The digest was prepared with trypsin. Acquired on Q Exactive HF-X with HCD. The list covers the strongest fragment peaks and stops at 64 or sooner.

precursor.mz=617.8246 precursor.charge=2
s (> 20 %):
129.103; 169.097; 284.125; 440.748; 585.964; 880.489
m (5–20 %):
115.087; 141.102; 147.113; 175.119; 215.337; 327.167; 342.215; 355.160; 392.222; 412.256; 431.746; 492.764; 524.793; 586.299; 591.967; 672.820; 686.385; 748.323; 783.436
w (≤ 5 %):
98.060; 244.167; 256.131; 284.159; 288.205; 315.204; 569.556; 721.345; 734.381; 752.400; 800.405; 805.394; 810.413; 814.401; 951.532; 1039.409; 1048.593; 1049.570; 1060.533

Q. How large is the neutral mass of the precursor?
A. Taking the proton mass 1.00728 off the m/z and then multiplying by 2 gives 1233.635 Da.

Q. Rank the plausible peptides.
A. GEPAPPPGKAGEK, near certain

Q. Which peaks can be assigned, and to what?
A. y1-H2O at 129.103, int PA-CO at 141.102, y1 at 147.113, int PA at 169.097, a3 at 256.131, b3 at 284.125, a4 at 327.167, b4 at 355.160, y8++ at 392.222, y9-H2O++ at 431.746, y9++ at 440.748, y11++ at 524.793, y7 at 686.385, y8 at 783.436, y9 at 880.489, y10 at 951.532

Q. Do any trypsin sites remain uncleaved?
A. Yes, 1; the enzyme did not cut after K9.

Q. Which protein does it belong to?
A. Zinc finger CCCH domain-containing protein 18 (Zc3h18, Q0P678), residues 619 to 631.

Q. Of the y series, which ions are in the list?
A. y1, y7, y8, y9, y10 and y11.